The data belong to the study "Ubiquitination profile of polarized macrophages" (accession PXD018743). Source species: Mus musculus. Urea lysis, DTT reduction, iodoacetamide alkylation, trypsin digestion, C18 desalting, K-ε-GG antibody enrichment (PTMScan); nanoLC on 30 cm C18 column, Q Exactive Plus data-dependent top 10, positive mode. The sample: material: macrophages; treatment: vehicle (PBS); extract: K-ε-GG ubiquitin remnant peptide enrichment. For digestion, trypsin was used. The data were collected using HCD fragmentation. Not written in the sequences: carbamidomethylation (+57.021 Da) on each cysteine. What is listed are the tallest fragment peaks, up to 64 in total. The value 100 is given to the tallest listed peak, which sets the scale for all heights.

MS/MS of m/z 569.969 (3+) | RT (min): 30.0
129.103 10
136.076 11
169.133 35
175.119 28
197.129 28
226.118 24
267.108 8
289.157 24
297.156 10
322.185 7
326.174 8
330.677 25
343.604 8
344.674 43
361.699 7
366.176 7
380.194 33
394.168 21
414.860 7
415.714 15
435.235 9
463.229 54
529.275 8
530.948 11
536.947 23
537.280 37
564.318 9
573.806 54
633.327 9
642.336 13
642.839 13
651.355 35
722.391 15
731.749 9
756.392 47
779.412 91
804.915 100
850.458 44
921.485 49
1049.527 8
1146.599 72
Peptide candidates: {"VPVEHPQAAGASK(+114.04)FR": 0.99}
PTMs: a diglycine remnant of ubiquitin on K13 | Monoisotopic mass: 1706.8853 Da | Explained intensity: 77% | Bond coverage: 12 of 14 | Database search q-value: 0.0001 | Source protein: Leucine-rich repeat and WD repeat-containing protein 1 (LRWD1, Q8BUI3) | Protein's organism: Mus musculus
Peak labels:
169.13	a2
175.12	y1
197.13	b2
226.12	int. PQ
267.11	int. EH
297.16	int. PQA
322.19	y2
361.70	y5 2+
366.18	int. VEH
463.23	int. PVEH
529.28	b11 2+
536.95	y14 3+
537.28	y14 3+ iso1
564.32	y3
573.81	y10 2+
633.33	y11-H2O 2+
642.34	y11 2+
642.84	y11 2+ iso1
651.36	y4
722.39	y5
756.39	y13 2+
779.41	y6
804.92	y14 2+
850.46	y7
921.49	y8
1146.60	y10